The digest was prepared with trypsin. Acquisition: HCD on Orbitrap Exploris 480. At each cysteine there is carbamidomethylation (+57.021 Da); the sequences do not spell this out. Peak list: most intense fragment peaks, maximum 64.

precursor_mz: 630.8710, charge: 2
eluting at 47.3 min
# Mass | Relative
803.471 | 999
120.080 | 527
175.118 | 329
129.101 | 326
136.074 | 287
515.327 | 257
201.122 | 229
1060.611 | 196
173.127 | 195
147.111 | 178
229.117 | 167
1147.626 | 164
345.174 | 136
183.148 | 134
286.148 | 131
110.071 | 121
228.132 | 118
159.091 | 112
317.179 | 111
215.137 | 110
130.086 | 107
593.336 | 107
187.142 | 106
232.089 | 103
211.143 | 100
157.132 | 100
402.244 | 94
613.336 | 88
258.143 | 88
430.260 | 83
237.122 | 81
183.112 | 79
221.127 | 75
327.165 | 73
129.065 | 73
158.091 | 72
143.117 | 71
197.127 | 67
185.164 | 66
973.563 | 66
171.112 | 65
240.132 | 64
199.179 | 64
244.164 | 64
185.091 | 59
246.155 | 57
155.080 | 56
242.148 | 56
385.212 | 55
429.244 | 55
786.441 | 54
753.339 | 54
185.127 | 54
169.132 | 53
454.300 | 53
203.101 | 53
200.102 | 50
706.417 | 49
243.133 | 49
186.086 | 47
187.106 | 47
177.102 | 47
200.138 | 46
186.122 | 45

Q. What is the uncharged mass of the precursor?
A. Neutral mass: 1259.727 Da; formula: (m/z − 1.00728) × 2.

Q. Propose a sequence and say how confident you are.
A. ISSGLPIFALSR [secure, 99%]

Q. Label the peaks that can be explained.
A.
803.471 → y7
120.080 → Imm-F
175.118 → y1
201.122 → b2
1060.611 → y10
173.127 → a2
345.174 → b4
183.148 → LP-CO internal
317.179 → a4
593.336 → y5
232.089 → SSG internal
211.143 → LP internal
157.132 → AL-CO internal
402.244 → y7^2+
258.143 → SGL internal
183.112 → b2-H2O
327.165 → b4-H2O
158.091 → y1-NH3
143.117 → GL-CO internal
171.112 → GL internal
240.132 → SGL-H2O internal
429.244 → y4-NH3
786.441 → y7-NH3
185.127 → AL internal
706.417 → y6